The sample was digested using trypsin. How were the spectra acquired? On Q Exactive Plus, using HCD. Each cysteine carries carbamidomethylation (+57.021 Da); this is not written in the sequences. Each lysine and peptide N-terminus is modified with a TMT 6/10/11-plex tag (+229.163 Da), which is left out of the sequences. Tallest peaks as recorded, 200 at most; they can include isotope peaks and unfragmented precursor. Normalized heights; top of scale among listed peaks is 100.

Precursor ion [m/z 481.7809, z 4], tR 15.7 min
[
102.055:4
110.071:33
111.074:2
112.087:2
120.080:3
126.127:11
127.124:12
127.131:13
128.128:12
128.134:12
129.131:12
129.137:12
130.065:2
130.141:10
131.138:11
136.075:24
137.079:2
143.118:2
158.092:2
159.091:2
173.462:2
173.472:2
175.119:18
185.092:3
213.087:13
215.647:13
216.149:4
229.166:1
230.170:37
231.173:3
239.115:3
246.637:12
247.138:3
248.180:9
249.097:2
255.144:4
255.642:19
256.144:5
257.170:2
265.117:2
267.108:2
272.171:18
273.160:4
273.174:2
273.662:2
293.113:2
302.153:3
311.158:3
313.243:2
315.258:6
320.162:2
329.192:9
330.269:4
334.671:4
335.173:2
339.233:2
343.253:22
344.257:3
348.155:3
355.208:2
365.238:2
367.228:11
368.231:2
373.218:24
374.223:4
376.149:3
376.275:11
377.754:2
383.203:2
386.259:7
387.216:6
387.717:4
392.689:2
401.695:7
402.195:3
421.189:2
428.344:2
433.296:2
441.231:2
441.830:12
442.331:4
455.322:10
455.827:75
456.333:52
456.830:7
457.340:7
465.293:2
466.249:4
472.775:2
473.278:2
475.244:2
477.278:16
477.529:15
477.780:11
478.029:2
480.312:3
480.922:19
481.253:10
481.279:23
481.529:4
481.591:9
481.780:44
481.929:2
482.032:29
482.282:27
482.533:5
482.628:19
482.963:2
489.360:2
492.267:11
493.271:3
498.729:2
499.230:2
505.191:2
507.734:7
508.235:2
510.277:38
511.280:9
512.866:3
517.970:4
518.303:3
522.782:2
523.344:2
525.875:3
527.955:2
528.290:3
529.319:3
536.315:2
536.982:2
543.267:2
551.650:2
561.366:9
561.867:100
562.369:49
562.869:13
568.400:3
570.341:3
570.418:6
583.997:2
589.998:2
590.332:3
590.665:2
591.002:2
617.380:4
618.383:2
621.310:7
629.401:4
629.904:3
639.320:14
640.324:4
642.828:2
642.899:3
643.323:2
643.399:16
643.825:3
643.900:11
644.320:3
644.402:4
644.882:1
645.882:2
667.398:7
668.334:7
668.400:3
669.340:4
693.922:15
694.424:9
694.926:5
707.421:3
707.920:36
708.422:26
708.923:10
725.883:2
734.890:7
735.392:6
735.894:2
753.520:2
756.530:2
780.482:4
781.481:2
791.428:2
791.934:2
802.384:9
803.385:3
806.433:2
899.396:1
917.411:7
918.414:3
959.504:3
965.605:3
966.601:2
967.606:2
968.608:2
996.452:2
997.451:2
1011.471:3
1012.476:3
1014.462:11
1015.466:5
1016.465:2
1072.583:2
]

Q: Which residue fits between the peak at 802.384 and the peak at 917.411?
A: A gap of 115.027 fits aspartate (D), residue mass 115.027.

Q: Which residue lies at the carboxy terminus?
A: It is arginine (R).

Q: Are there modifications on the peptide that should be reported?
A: No, none.

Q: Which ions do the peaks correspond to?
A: 175.119 y1+ +R; 272.171 y2+ +P; 373.218 y3+ +T; 510.277 y4+ +H; 255.642 y4++; 639.320 y5+ +E; 320.162 y5++; 802.384 y6+ +Y; 401.695 y6++; 917.411 y7+ +D; 1014.462 y8+ +P; 507.734 y8++; 734.890 y10++ +PK; 791.428 y11++ +L; 527.955 y11+++; 343.253 b1+ +I; 455.827 b4++ +LPK; 561.867 b6++ +PD; 643.399 b7++ +Y; 707.920 b8++ +E; 517.970 b9+++ +H; 551.650 b10+++ +T; 583.997 b11+++ +P; 158.092 y1-NH3+; 255.144 y2-NH3+; 355.208 y3-H2O+; 492.267 y4-H2O+; 246.637 y4-H2O++; 621.310 y5-H2O+; 311.158 y5-H2O++; 392.689 y6-H2O++; 899.396 y7-H2O+; 996.452 y8-H2O+; 498.729 y8-H2O++; 725.883 y10-H2O++; 315.258 a1+; 428.344 a2+; 477.278 parent-H2O++++; 477.529 parent-NH3++++; 481.780 parent++++; 185.092 internal PD-CO; 213.087 internal PD; 239.115 internal HT; 249.097 internal EH-H2O; 265.117 internal YE-CO; 267.108 internal EH; 293.113 internal YE; 376.149 internal PDY; 505.191 internal PDYE; 568.400 internal LPK; 570.341 internal KPD; 667.398 internal PKPD; 959.504 internal PKPDYE; 102.055 immonium E; 110.071 immonium H; 112.087 immonium R-NH3; 136.075 immonium Y; 230.170 tag ion; 126.127 reporter ion; 127.124 reporter ion; 127.131 reporter ion; 128.128 reporter ion; 128.134 reporter ion; 129.131 reporter ion; 129.137 reporter ion; 130.141 reporter ion; 131.138 reporter ion; 111.074 immonium H M+1; 137.079 immonium Y M+1; 231.173 tag ion M+1; 247.138 y4-H2O++ M+1; 256.144 y4++ M+1; 273.174 y2+ M+1; 344.257 b1+ M+1; 374.223 y3+ M+1; 402.195 y6++ M+1; 456.333 b4++ M+1; 456.830 b4++ M+2; 477.780 parent-NH3++++ M+1; 478.029 parent-NH3++++ M+2; 482.032 parent++++ M+1; 482.282 parent++++ M+2; 482.533 parent++++ M+3; 493.271 y4-H2O+ M+1; 499.230 y8-H2O++ M+1; 508.235 y8++ M+1; 511.280 y4+ M+1; 518.303 b9+++ M+1; 528.290 y11+++ M+1; 562.369 b6++ M+1; 562.869 b6++ M+2; 640.324 y5+ M+1; 643.900 b7++ M+1; 644.402 b7++ M+2; 668.400 internal PKPD M+1; 708.422 b8++ M+1; 708.923 b8++ M+2; 735.392 y10++ M+1; 735.894 y10++ M+2; 791.934 y11++ M+1; 803.385 y6+ M+1; 918.414 y7+ M+1; 997.451 y8-H2O+ M+1; 1015.466 y8+ M+1; 1016.465 y8+ M+2

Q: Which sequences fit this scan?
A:
#1 ILPKPDYEHTPR 0.99

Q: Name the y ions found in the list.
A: y1, y2, y3, y4, y5, y6, y7, y8, y10 and y11.